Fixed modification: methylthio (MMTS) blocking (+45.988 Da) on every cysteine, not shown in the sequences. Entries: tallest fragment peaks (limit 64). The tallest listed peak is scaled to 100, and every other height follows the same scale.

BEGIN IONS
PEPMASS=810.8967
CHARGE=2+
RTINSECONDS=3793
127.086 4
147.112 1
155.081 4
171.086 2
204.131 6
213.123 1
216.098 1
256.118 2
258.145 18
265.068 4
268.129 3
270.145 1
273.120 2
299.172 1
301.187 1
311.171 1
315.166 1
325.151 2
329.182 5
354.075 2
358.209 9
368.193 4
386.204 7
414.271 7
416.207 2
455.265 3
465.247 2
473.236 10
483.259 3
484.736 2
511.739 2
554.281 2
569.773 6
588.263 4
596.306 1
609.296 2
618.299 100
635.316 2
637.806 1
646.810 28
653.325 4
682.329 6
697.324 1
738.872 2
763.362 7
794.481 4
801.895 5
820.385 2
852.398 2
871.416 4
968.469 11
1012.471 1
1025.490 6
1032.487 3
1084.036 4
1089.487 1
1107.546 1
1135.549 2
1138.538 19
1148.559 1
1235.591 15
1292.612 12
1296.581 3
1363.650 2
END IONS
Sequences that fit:
1) SGLAGPP[Oxidation]GPP[Oxidation]GLDGPDGK (75%)
2) none of these (25%)
Neutral mass: 1619.779 Da
Fragment annotation: 618.299 [y13²⁺], 646.810 [y14²⁺], 1138.538 [y12], 258.145 [b3], 1235.591 [y13], 1292.612 [y14], 968.469 [y10], 473.236 [y5], 358.209 [a5], 386.204 [b5], 1025.490 [y11], 682.329 [y15²⁺], 569.773 [y12²⁺], 329.182 [b4], 801.895 [parent-H2O²⁺], 127.086 [internal-GP-CO], 155.081 [internal-GP], 368.193 [b5-H2O], 653.325 [b8], 588.263 [y6], 871.416 [y9], 455.265 [a6], 483.259 [b6], 268.129 [internal-GPP[Oxidation]], 1363.650 [y15], 609.296 [y13-H2O²⁺], 325.151 [internal-GPP[Oxidation]G], 635.316 [b8-H2O], 465.247 [b6-H2O], 484.736 [y10²⁺], 738.872 [y16²⁺], 147.112 [y1], 299.172 [internal-GLAG], 596.306 [b7], 301.187 [a4], 637.806 [y14-H2O²⁺], 311.171 [b4-H2O], 1148.559 [b13]

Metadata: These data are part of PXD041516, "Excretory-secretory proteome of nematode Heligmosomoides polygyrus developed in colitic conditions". The biological source of the sample is Heligmosomoides polygyrus bakeri. Sample conditions: material: excretory-secretory products; time: L4 stage (6 days post infection). Digestion protease: trypsin. Instrument of acquisition: LTQ Orbitrap Elite.